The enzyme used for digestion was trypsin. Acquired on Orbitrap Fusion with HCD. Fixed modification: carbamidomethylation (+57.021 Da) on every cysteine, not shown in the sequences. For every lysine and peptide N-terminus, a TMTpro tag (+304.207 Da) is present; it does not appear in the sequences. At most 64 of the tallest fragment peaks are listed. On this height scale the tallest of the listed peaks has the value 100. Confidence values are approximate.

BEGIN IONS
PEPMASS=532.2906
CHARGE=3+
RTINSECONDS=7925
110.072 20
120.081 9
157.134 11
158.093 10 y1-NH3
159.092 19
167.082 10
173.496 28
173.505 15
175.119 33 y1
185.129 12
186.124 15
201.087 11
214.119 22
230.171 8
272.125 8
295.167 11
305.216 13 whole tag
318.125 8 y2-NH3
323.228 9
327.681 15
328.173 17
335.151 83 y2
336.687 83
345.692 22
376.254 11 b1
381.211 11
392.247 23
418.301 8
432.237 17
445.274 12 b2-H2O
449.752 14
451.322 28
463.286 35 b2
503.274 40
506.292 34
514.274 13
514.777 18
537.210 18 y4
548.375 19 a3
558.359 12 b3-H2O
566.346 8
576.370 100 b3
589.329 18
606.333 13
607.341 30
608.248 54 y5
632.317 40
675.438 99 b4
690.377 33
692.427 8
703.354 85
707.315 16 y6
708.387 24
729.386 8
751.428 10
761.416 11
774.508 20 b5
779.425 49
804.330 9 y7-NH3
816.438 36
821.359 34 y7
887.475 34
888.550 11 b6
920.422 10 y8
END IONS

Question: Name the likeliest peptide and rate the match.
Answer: ASLVVNVASDCR (confident, 99%)